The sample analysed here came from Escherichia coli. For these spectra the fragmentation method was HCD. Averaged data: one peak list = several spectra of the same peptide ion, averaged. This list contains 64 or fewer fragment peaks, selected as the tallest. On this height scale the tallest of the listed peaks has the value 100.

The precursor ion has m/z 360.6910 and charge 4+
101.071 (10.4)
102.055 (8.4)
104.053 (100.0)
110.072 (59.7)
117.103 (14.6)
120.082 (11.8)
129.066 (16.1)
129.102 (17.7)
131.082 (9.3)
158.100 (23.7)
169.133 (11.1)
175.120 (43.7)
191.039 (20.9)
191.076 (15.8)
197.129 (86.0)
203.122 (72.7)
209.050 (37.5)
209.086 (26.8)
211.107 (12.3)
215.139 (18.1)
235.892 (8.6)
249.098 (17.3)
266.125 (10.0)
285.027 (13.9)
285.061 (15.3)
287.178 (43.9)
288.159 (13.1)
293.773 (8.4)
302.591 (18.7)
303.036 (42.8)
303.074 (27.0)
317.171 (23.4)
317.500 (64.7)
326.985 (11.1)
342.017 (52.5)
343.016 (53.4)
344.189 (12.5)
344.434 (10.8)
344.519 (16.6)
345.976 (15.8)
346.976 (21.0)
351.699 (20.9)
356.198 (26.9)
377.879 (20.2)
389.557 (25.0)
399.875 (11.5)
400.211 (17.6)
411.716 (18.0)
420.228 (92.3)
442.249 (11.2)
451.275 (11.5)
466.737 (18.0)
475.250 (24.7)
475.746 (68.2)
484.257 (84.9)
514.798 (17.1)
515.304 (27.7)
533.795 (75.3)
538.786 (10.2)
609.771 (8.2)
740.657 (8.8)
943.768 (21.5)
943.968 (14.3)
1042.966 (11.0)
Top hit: ELMVQHEERIR (confidence 99%)
PTMs: none
Elemental formula: C60H102N20O19S
Calculated mass: 1438.7351 Da
Bonds covered: 7 of 10
Taxon: Escherichia coli
Explained peaks: 104.05 is Imm-M | 420.23 is y6 2+ | 484.26 is y7 2+ | 533.80 is y8 2+ | 475.75 is y7-NH3 2+ | 110.07 is Imm-H | 287.18 is y4 2+ | 175.12 is y1 | 356.20 is y8 3+ | 475.25 is y7-H2O 2+ | 351.70 is y5 2+ | 215.14 is a2 | 411.72 is y6-NH3 2+ | 399.88 is y9 3+ | 101.07 is Imm-Q | 102.06 is a1